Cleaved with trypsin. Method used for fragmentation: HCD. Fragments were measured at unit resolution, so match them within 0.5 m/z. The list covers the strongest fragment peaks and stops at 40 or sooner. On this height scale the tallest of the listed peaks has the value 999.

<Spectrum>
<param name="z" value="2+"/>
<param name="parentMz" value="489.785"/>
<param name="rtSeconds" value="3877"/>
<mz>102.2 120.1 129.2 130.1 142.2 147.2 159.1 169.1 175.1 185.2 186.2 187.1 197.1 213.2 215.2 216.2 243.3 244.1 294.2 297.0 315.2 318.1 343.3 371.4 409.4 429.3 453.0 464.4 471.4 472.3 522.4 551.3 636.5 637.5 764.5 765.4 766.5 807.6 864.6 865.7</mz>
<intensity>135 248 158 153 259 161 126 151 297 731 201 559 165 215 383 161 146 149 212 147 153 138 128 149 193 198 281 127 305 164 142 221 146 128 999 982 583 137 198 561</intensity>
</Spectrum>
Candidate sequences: {"LTGGVSGLFK": "secure"}
Monoisotopic mass: 977.5546 Da; Matched intensity: 37%; Cleavages seen: 6 of 9; Taxon: Deinococcus radiodurans
Marked peaks:
147.2 y1
294.2 y2
464.4 y4
551.3 y5
764.5 y8
865.7 y9
215.2 b2
129.2 y1-H2O
197.1 b2-H2O
187.1 a2
244.1 a3
120.1 immonium F